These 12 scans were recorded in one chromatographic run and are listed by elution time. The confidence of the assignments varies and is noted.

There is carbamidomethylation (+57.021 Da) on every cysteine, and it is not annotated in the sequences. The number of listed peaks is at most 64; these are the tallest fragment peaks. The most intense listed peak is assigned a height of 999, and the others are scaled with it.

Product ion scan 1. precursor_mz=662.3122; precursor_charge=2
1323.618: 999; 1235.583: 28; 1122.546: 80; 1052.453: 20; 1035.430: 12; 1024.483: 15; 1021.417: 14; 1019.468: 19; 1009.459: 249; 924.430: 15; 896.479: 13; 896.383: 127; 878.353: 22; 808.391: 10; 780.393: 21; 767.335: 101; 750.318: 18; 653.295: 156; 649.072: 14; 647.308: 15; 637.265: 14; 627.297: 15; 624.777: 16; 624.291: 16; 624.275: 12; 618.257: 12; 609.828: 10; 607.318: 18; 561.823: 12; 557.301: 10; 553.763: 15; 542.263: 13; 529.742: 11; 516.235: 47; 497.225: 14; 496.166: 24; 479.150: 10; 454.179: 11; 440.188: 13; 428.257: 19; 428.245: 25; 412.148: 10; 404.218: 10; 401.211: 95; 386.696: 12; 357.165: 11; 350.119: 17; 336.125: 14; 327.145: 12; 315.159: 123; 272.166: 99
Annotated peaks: 272.166 y2 +PR | 401.211 y3 +E | 516.235 y4 +D | 653.295 y5 +H | 327.145 y5++ | 767.335 y6 +N | 896.383 y7 +E | 1009.459 y8 +I | 1122.546 y9 +I | 315.159 b3 +SNI | 428.245 b4 +I | 808.391 b7 +ENH | 1052.453 b9 +DE | 750.318 y6-NH3 | 878.353 y7-H2O | 440.188 y7-NH3++ | 1035.430 b9-NH3 | 780.393 a7 | 1323.618 prec
Candidate peptides:
  SNIIENHDEPR 99%
Modified residues: none
Theoretical neutral mass: 1322.6215 Da
Neutral mass: 1322.610 Da
Stretches of unproven order: S1-N2, P10-R11

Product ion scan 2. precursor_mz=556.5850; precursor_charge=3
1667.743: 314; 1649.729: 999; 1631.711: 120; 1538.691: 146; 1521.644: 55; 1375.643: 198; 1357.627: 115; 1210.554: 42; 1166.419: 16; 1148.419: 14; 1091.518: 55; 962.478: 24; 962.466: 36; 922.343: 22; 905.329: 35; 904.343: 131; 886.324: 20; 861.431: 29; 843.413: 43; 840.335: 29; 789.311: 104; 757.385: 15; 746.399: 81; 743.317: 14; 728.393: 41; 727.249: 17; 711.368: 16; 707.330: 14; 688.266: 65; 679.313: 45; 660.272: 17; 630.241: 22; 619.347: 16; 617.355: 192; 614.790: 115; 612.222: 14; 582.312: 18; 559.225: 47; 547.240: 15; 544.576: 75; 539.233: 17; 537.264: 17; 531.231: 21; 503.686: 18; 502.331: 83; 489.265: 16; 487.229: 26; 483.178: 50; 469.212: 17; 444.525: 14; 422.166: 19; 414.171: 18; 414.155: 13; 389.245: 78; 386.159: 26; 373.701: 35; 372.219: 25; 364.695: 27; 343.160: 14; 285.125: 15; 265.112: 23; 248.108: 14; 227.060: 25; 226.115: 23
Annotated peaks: no assignments
Candidate peptides: no reliable match
Neutral mass: 1666.733 Da

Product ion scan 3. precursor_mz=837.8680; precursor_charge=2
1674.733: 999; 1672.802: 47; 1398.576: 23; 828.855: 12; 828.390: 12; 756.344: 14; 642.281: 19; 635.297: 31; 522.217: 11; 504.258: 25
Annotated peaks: 504.258 y4 | 642.281 y10++ | 1398.576 y11 +D | 756.344 y12++ +L | 635.297 b5 | 828.855 prec-H2O++
Candidate peptides:
  YLDKDYEEDEEVK 90%
Modified residues: none
Theoretical neutral mass: 1673.7308 Da
Neutral mass: 1673.721 Da
Stretches of unproven order: K4-D5, Y6-D9, E10-K13

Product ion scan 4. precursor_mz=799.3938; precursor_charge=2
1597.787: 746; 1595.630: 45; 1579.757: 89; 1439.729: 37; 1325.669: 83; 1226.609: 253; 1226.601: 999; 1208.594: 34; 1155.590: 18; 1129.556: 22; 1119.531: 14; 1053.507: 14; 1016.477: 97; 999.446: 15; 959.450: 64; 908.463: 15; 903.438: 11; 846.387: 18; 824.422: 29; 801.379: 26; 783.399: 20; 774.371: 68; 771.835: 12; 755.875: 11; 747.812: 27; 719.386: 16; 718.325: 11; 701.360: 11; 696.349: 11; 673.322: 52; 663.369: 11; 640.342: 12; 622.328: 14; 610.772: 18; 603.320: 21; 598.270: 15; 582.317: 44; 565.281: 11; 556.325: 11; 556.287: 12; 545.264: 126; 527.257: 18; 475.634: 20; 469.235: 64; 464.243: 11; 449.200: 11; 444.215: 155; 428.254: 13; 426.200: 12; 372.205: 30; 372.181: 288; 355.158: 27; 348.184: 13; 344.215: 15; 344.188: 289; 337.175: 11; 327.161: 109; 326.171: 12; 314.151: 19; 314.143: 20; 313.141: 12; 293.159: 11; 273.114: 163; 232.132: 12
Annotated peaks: 444.215 y4 | 545.264 y5 +T | 673.322 y7 +GA | 774.371 y8 +T | 959.450 y10 +GQ | 1016.477 y11 +G | 1129.556 y12 +L | 565.281 y12++ | 1226.609 y13 +P | 1325.669 y14 +V | 1439.729 y15 +N | 755.875 y16++ +A | 273.114 b3 +SAN | 372.181 b4 +V | 469.235 b5 +P | 582.317 b6 +L | 824.422 b9 +GGQ | 1053.507 b12 +TGA | 426.200 y4-H2O | 527.257 y5-H2O | 999.446 y11-NH3 | 556.287 y12-H2O++ | 1208.594 y13-H2O | 355.158 b4-NH3 | 622.328 b7-NH3 | 908.463 b10-NH3 | 344.188 a4 | 1597.787 prec
Candidate peptides:
  SANVPLGGQTGATPDGR 99%
Modified residues: none
Theoretical neutral mass: 1596.7856 Da
Neutral mass: 1596.773 Da
Stretches of unproven order: G8-Q9, G11-A12, P14-R17

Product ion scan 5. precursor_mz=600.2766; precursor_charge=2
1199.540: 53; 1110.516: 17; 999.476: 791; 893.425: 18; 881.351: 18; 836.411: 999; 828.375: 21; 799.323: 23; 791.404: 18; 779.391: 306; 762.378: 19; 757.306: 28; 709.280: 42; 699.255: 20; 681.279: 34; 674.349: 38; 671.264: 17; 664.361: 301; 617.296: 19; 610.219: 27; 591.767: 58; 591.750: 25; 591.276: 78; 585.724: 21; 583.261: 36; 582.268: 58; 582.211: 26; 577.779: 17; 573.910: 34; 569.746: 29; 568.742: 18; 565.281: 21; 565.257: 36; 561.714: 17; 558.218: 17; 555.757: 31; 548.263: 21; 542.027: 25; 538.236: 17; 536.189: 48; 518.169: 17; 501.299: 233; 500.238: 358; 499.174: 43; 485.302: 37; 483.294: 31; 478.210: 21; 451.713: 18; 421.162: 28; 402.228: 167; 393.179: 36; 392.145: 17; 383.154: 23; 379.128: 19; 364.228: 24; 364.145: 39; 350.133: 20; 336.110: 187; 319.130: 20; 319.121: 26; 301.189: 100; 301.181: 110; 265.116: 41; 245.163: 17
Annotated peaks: 301.189 y3 +GPK | 402.228 y4 +T | 501.299 y5 +V | 664.361 y6 +Y | 779.391 y7 +D | 836.411 y8 +G | 999.476 y9 +Y | 500.238 y9++ | 364.145 b3 +AEY | 421.162 b4 +G | 536.189 b5 +D | 699.255 b6 +Y | 483.294 y5-H2O | 762.378 y7-NH3 | 1110.516 y10-H2O | 555.757 y10-H2O++ | 881.351 b8-H2O | 671.264 a6 | 591.276 prec-H2O++ | 591.767 prec-NH3++ | 1199.540 prec | 350.133 internal EYG
Candidate peptides:
  AEYGDYVTGPK 99%
Modified residues: none
Theoretical neutral mass: 1198.5506 Da
Neutral mass: 1198.539 Da
Stretches of unproven order: A1-E2, G9-K11

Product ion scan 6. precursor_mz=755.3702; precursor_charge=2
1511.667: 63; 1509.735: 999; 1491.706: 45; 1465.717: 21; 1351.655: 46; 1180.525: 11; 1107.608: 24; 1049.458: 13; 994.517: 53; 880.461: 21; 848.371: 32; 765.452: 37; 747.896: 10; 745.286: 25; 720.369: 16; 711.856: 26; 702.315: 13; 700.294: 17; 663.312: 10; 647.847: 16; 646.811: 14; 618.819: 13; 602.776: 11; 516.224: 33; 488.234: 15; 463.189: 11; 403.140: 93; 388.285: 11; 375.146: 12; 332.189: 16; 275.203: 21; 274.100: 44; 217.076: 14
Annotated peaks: 275.203 y2 +KK | 388.285 y3 +L | 765.452 y6 +FET | 880.461 y7 +N(+0.98) | 994.517 y8 +N | 1107.608 y9 +I | 618.819 y10++ +E | 1351.655 y11 +D | 711.856 y12++ +A | 274.100 b3 +SAD | 403.140 b4 +E | 516.224 b5 +I | 745.286 b7 +NN(+0.98) | 375.146 a4
Candidate peptides:
  SADEINN(+0.98)FETLKK 95%
Modified residues: deamidation on N7
Theoretical neutral mass: 1508.7359 Da
Neutral mass: 1508.726 Da
Stretches of unproven order: F8-T10

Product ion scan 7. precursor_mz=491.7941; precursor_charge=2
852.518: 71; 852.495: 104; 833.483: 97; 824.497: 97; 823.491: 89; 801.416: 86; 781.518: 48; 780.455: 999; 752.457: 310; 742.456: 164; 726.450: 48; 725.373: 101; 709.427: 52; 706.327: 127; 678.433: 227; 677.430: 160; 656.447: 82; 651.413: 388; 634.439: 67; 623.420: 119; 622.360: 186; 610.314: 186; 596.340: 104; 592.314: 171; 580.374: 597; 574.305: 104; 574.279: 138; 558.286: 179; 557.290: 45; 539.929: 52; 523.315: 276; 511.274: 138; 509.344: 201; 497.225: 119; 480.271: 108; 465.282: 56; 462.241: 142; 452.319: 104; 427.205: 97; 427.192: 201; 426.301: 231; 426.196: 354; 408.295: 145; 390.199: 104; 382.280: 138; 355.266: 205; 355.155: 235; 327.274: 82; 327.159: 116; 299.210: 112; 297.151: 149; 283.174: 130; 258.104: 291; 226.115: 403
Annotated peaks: 557.290 y6 | 355.266 b3 +KLL | 426.301 b4 +A | 580.374 b6 +PG | 651.413 b7 +A | 780.455 b8 +E | 610.314 y7-H2O | 408.295 b4-H2O | 833.483 b9-H2O | 327.274 a3 | 623.420 a7 | 752.457 a8 | 226.115 internal APG | 258.104 internal GAE | 297.151 internal APGA | 355.155 internal PGAE | 426.196 internal PGAEA
Candidate peptides:
  KLLAPGAEAI 98%
Modified residues: none
Theoretical neutral mass: 981.5859 Da
Neutral mass: 981.574 Da
Stretches of unproven order: K1-L3, P5-G6, A9-I10

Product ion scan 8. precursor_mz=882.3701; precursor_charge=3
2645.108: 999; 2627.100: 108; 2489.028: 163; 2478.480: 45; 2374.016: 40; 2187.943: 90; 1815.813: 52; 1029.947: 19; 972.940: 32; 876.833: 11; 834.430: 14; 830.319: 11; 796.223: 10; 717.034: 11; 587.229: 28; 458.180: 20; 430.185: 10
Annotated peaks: 834.430 y6 | 1815.813 y15 | 1029.947 y17++ +DQ | 2187.943 y18 +E | 2374.016 y20 +GE | 2489.028 y21 +D | 587.229 b6 | 830.319 b8 +DQ | 2645.108 prec
Candidate peptides:
  GVDGEEDQGLCTGSENYWCVNKK 90%
Modified residues: only the fixed ones
Theoretical neutral mass: 2644.1170 Da
Neutral mass: 2644.088 Da
Stretches of unproven order: G1-V2, G4-E5, D7-Q8, G9-Y17, W18-K23

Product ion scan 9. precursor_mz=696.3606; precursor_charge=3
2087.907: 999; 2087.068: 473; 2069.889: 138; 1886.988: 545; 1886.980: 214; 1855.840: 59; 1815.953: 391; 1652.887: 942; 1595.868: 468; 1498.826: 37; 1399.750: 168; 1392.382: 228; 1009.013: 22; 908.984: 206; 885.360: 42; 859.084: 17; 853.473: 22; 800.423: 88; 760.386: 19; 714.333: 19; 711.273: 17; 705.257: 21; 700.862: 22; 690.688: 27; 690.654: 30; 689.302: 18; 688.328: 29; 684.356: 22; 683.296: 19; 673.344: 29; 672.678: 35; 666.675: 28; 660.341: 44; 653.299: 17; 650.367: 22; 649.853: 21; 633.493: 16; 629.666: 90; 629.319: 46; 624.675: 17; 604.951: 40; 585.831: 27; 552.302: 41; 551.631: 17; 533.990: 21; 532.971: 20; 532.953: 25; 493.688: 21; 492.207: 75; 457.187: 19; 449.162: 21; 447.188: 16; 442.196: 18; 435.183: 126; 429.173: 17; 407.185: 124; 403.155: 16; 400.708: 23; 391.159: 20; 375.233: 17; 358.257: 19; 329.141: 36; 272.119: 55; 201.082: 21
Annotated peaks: 375.233 y3 +LSR | 800.423 y7 | 649.853 y12++ | 1399.750 y13 +T | 1498.826 y14 +V | 1595.868 y15 +P | 1652.887 y16 +G | 1815.953 y17 +Y | 1886.988 y18 +A | 629.666 y18+++ | 672.678 y19+++ +E | 272.119 b3 +AEA | 435.183 b4 +Y | 492.207 b5 +G | 688.328 b7 +PV | 690.688 prec-NH3+++ | 2087.068 prec
Candidate peptides:
  AEAYGPVTQ(+0.98)GIAKPVNDLSR 70%
Neutral mass: 2086.060 Da

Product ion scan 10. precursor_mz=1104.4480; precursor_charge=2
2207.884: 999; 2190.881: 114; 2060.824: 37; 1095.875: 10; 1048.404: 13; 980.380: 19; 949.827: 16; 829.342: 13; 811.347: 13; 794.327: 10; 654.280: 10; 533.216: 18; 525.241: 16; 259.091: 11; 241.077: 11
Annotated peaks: 533.216 y4 | 811.347 b8 | 2060.824 b18 | 259.091 y2-NH3 | 829.342 b15-H2O++ | 2207.884 prec
Candidate peptides:
  IGDTHEGTATMDWMEQEQE 60%
Neutral mass: 2206.881 Da

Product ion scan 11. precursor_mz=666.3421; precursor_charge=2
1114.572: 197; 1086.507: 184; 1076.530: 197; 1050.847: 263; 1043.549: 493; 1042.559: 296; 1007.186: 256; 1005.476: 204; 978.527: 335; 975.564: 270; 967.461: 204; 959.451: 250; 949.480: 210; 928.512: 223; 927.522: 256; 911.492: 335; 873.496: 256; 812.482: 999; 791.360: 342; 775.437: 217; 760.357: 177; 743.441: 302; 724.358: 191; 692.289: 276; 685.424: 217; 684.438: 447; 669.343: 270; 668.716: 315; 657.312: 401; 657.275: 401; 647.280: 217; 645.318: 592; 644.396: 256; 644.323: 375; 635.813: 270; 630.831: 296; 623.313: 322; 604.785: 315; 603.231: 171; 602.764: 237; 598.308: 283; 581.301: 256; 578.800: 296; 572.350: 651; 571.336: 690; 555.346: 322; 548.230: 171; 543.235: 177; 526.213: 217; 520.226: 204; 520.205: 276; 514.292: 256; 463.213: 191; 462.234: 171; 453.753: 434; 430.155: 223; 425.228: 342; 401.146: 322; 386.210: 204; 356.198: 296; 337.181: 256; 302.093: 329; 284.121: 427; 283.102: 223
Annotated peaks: 571.336 y5 | 684.438 y6 +L | 812.482 y7 +Q | 927.522 y8 +D | 1042.559 y9 +D | 630.831 y11++ +FA | 520.205 b5 | 1086.507 b10
Candidate peptides:
  AFADDQLPDLVK 99%
Modified residues: none
Theoretical neutral mass: 1330.6769 Da
Neutral mass: 1330.670 Da
Stretches of unproven order: F2-A3, P8-L10, V11-K12

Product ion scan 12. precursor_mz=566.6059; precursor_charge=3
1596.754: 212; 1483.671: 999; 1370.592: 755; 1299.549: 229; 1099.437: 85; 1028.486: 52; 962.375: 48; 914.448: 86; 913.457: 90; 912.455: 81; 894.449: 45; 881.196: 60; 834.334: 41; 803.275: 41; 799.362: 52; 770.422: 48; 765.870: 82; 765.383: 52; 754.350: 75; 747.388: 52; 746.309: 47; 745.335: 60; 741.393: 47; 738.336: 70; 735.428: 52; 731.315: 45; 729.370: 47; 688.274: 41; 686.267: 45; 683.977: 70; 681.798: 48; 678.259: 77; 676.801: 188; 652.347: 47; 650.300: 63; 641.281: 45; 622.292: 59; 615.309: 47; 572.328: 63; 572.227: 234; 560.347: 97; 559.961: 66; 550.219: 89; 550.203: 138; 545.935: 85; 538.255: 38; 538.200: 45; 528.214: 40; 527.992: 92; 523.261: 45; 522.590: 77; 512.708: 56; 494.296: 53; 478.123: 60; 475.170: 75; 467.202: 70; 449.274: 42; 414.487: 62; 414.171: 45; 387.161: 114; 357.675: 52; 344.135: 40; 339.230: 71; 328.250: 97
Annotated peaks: 344.135 y3 +MGH | 475.170 y4 +M | 572.227 y5 +P | 686.267 y6 +N | 962.375 y8 +EF | 1099.437 y9 +H | 550.219 y9++ | 1299.549 y11 +SL | 1370.592 y12 +A | 1483.671 y13 +I | 1596.754 y14 +I | 641.281 y11-H2O++ | 414.171 internal HEF | 528.214 internal HEFN
Candidate peptides:
  TIIASLHEFNPMMGH 99%
Modified residues: none
Theoretical neutral mass: 1696.8065 Da
Neutral mass: 1696.796 Da
Stretches of unproven order: S5-L6, E8-F9, M13-H15

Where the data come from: Proteolysis: trypsin.